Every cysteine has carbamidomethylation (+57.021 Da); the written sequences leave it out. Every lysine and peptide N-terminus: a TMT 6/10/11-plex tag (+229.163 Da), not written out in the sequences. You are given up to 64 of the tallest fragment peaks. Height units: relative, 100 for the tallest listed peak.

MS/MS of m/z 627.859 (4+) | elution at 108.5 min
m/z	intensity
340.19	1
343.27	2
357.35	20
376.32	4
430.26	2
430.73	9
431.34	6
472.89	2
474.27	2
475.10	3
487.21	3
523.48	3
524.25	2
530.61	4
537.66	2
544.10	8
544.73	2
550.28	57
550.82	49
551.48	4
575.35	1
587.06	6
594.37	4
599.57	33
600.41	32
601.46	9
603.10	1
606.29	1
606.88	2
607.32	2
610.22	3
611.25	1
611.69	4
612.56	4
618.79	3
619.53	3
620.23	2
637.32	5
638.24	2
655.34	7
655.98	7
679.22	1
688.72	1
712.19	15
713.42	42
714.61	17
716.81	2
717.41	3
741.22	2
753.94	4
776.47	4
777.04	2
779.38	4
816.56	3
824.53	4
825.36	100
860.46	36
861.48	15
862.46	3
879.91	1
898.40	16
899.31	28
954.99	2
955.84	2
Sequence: EQIIFPEISYDKIDAIR (0.99)
Mods: only the fixed ones; Calculated mass: 2507.4041 Da; Matched intensity: 60%; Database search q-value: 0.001; Precursor neutral mass: 2507.407 Da; Order not fixed by the main ion series: E1-Q2, S9-R17
Annotation:
340.19	1	n/a
343.27	2	n/a
357.35	20	b4++
376.32	4	n/a
430.26	2	n/a
430.73	9	b5++
431.34	6	n/a
472.89	2	n/a
474.27	2	n/a
475.10	3	n/a
487.21	3	b2
523.48	3	n/a
524.25	2	n/a
530.61	4	n/a
537.66	2	n/a
544.10	8	n/a
544.73	2	n/a
550.28	57	y12+++
550.82	49	n/a
551.48	4	n/a
575.35	1	n/a
587.06	6	n/a
594.37	4	n/a
599.57	33	y13+++
600.41	32	n/a
601.46	9	n/a
603.10	1	n/a
606.29	1	n/a
606.88	2	n/a
607.32	2	n/a
610.22	3	n/a
611.25	1	n/a
611.69	4	n/a
612.56	4	n/a
618.79	3	n/a
619.53	3	n/a
620.23	2	n/a
637.32	5	n/a
638.24	2	n/a
655.34	7	y9++
655.98	7	n/a
679.22	1	n/a
688.72	1	n/a
712.19	15	y10++
713.42	42	b4
714.61	17	b4 isotope
716.81	2	n/a
717.41	3	n/a
741.22	2	n/a
753.94	4	n/a
776.47	4	y11++
777.04	2	n/a
779.38	4	n/a
816.56	3	n/a
824.53	4	n/a
825.36	100	y12++
860.46	36	b5
861.48	15	b5 isotope
862.46	3	n/a
879.91	1	n/a
898.40	16	y13++
899.31	28	n/a
954.99	2	y14++
955.84	2	n/a

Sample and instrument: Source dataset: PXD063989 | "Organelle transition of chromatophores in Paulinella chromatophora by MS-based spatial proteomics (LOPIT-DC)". The biological source of the sample is Paulinella chromatophora. Sample conditions: material: cells; channels: 10 differential centrifugation fractions plus whole cell lysate. The peptides result from digestion with trypsin. Note that the data were acquired on Orbitrap Fusion Lumos with CID fragmentation. Fragment tolerance: 0.5 m/z.